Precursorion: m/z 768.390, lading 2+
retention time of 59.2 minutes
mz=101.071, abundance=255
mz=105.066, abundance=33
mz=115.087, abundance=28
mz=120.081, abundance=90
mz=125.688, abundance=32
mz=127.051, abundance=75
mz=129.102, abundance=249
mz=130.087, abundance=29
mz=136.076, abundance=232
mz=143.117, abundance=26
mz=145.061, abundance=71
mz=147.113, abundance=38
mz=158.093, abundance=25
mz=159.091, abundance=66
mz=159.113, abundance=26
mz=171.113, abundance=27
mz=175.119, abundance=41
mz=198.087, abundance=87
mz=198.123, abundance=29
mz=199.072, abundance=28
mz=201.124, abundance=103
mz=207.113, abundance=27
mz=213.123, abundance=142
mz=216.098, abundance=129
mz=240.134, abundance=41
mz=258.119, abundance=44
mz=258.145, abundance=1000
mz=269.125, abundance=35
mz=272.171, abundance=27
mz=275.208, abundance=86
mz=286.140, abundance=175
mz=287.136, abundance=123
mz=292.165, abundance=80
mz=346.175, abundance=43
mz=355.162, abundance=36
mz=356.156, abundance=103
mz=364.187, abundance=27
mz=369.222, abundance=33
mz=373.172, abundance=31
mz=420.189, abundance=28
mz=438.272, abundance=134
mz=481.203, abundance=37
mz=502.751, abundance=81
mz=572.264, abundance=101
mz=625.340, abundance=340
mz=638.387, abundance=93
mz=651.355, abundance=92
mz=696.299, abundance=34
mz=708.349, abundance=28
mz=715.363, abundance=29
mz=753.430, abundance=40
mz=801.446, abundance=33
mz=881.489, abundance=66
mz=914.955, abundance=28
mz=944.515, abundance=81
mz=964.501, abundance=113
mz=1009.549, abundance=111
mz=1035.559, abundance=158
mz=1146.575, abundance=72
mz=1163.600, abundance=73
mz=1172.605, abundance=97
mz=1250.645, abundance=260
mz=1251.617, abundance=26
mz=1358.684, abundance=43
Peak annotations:
* 258.145 = a2+
* 1250.645 = y10+
* 101.071 = Imm-Q
* 129.102 = y1-H2O+
* 136.076 = Imm-Y
* 286.140 = b2+
* 1035.559 = y8+
* 438.272 = y3+
* 216.098 = internal SQ
* 287.136 = internal SQA
* 964.501 = y7+
* 201.124 = internal IS
* 572.264 = b5+
* 638.387 = y5+
* 198.087 = internal SQ-H2O
* 275.208 = y2+
* 292.165 = internal YK
* 1163.600 = y9+
* 1146.575 = y9-NH3+
* 145.061 = a1+
* 346.175 = internal YTV-H2O
* 147.113 = y1+
* 355.162 = b3-H2O+
* 269.125 = internal SQA-H2O
* 801.446 = y6+
* 373.172 = b3+
* 130.087 = y1-NH3+
* 364.187 = internal YTV
Putative peptide: (cam)-DISQAYYTVYKK
Conf.: 40%
Other candidates: D(cam)ISQAYYTVYKK, 30%; something else, 30%
The fragments leave the site open.
Precursor neutral mass: 1534.765 Da

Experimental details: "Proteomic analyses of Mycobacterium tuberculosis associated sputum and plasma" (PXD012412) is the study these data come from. Organisms in this study: Mycobacterium tuberculosis and Homo sapiens. Proteins digested by filter-aided sample preparation (FASP) with trypsin; shotgun LC-MS/MS on an Ultimate 3000 nano-LC coupled to a Q Exactive mass spectrometer, data-dependent acquisition. The sample: extract: FASP tryptic digest. The protein sample was treated with trypsin for digestion. Instrument = Q Exactive; fragmentation = HCD.